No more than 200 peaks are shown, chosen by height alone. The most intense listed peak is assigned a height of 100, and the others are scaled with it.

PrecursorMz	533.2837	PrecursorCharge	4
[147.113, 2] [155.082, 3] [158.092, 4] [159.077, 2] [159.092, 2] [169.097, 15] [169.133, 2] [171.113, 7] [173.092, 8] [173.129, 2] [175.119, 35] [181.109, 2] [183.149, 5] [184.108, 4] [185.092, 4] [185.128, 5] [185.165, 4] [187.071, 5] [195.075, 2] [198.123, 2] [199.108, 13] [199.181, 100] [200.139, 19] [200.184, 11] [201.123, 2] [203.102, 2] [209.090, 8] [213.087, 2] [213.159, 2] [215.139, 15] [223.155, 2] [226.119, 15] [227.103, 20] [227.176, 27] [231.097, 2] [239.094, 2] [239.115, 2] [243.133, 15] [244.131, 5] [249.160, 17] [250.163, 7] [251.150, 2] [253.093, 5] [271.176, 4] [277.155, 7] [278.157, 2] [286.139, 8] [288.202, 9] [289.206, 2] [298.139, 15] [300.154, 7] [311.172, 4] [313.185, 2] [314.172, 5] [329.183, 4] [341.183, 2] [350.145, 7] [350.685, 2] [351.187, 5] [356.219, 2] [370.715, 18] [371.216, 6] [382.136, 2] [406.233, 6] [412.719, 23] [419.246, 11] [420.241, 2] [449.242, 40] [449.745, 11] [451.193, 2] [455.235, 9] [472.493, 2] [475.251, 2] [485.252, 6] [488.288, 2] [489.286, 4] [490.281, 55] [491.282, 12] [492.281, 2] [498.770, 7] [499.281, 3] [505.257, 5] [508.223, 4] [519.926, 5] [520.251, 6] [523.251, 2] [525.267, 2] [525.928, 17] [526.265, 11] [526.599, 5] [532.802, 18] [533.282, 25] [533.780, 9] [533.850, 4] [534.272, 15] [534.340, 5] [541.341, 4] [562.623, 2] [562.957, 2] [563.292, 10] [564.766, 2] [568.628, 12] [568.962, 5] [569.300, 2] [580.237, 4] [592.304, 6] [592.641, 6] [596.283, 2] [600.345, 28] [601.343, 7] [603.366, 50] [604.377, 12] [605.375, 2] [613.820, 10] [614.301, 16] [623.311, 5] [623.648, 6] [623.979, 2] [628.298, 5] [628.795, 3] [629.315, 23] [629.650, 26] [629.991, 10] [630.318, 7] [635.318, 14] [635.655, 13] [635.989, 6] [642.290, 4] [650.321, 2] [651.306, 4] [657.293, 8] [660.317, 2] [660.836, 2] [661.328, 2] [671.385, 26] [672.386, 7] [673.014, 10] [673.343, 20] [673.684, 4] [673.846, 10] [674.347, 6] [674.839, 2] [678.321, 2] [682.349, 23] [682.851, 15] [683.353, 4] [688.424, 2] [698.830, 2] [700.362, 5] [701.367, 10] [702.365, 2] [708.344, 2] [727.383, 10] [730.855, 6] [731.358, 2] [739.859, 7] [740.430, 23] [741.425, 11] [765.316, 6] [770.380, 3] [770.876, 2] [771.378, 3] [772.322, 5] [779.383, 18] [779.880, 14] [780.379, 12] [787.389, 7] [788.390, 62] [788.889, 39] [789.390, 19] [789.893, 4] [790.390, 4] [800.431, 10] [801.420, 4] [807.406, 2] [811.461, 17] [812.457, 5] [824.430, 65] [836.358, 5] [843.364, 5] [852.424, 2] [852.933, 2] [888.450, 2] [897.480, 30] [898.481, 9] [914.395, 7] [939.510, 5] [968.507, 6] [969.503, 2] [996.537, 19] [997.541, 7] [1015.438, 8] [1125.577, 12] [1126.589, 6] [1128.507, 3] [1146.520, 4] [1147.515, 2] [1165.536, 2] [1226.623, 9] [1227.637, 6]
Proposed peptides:
  LLEAKPDHTEGQAHLAMLR 99%
Mods: none
Chemical formula: C92H152N28O28S
Calculated mass: 2129.1052 Da
Precursor mass error: +0.3 ppm
Cleavages seen: 18 of 18
Protein: Tetratricopeptide repeat protein (MXAN_6747, Q1CXK9)
Residues: 62-80
Protein's organism: Myxococcus xanthus
Observed mass: 2129.106 Da
Order not shown by the fragments: none
Peak assignments:
* 158.092 = y1-NH3
* 159.077 = internal EG-CO
* 175.119 = y1
* 185.092 = internal PD-CO
* 185.128 = internal LA
* 187.071 = internal EG
* 199.181 = a2
* 200.139 = internal AK
* 200.184 = a2 13C
* 203.102 = internal TE-CO
* 213.087 = internal PD
* 215.139 = internal LE-CO
* 223.155 = internal HL-CO
* 227.176 = b2
* 231.097 = internal TE
* 239.115 = internal HT
* 243.133 = internal LE
* 251.150 = internal HL
* 253.093 = internal DH
* 271.176 = y2-NH3
* 288.202 = y2
* 289.206 = y2 13C
* 311.172 = internal EAK-H2O
* 314.172 = internal LEA
* 329.183 = internal EAK
* 341.183 = internal KPD
* 350.145 = internal PDH
* 356.219 = b3
* 370.715 = y6^2
* 371.216 = y6^2 13C
* 406.233 = y7^2
* 419.246 = y3
* 451.193 = internal PDHT
* 455.235 = y12^3
* 490.281 = y4
* 491.282 = y4 13C
* 492.281 = y4 13C2
* 498.770 = y9^2
* 525.928 = y14^3
* 526.265 = y14^3 13C
* 526.599 = y14^3 13C2
* 533.282 = precursor^4
* 563.292 = y10^2
* 568.628 = y15^3
* 568.962 = y15^3 13C
* 569.300 = y15^3 13C2
* 580.237 = internal PDHTE
* 592.304 = y16^3
* 592.641 = y16^3 13C
* 603.366 = y5
* 613.820 = y11^2
* 635.318 = y17^3
* 635.655 = y17^3 13C
* 635.989 = y17^3 13C2
* 673.014 = y18^3
* 673.343 = y12-H2O^2
* 673.846 = y12-H2O^2 13C
* 674.347 = y12-H2O^2 13C2
* 682.349 = y12^2
* 682.851 = y12^2 13C
* 683.353 = y12^2 13C2
* 730.855 = y13-H2O^2
* 731.358 = y13-H2O^2 13C
* 739.859 = y13^2
* 740.430 = y6
* 779.383 = y14-H2O^2
* 779.880 = y14-H2O^2 13C
* 780.379 = y14-H2O^2 13C2
* 788.390 = y14^2
* 788.889 = y14^2 13C
* 789.390 = y14^2 13C2
* 789.893 = y14^2 13C3
* 811.461 = y7
* 812.457 = y7 13C
* 852.424 = y15^2
* 939.510 = y8
* 996.537 = y9
* 997.541 = y9 13C
* 1125.577 = y10
* 1126.589 = y10 13C
* 1226.623 = y11

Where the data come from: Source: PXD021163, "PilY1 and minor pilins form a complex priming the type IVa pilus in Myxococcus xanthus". Taxonomy: Myxococcus xanthus DK 1622. Sample conditions: strain: DK1622 derivative. Proteolysis: trypsin. Mass spectrometer used: Q Exactive.